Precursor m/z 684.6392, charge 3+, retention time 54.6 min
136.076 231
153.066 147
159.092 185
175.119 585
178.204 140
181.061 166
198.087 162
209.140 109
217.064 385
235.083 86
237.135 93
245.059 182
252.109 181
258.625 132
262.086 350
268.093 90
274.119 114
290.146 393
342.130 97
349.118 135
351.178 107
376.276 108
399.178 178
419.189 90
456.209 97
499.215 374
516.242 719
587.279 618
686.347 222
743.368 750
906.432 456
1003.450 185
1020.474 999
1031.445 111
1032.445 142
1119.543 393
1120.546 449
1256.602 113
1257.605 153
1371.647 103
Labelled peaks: 175.119: y1 +R, 290.146: y2 +D, 419.189: y3 +E, 516.242: y4 +P, 258.625: y4^2, 587.279: y5 +A, 686.347: y6 +V, 743.368: y7 +G, 906.432: y8 +Y, 1020.474: y9 +N, 1119.543: y10 +V, 1256.602: y11 +H, 262.086: b2 +M[Oxidation]N, 349.118: b3 +S, 1032.445: b8, 499.215: y4-NH3, 1003.450: y9-NH3, 198.087: b2-CH4SO, 245.059: b2-NH3, 209.140: internal HV-CO, 237.135: internal HV, 252.109: internal NH, 274.119: internal SW, 342.130: internal PED, 351.178: internal NHV, 399.178: internal FNH, 136.076: imm Y, 159.092: imm W, 1120.546: y10 iso1, 1257.605: y11 iso1
Candidate sequences:
- M[Oxidation]NSWFNHVNYGVAPEDR	almost certain, 99%
Formula: C90H126N26O28S; Theoretical neutral mass: 2050.8956 Da; Mass error: +0.1 ppm; Share of listed intensity explained: 86%; Bonds covered: 13 of 16; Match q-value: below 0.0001; Protein: Flavin-containing monooxygenase 1 (Fmo1, P50285); Measured neutral mass: 2050.896 Da; Residues whose order the peaks leave open: M1-N2, W4-N6

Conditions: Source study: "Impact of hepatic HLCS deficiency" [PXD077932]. The sample comes from Mus musculus. Recorded for this sample: run type: fraction series; material: liver; genotype: Hlcs floxed; time: 24 h fasted; tmt mix: eGFP-injected control and iCre-injected Hlcs liver knockout; fraction: 23. Digestion of the proteins employed trypsin. Spectra from Orbitrap Fusion Lumos, fragmentation method HCD.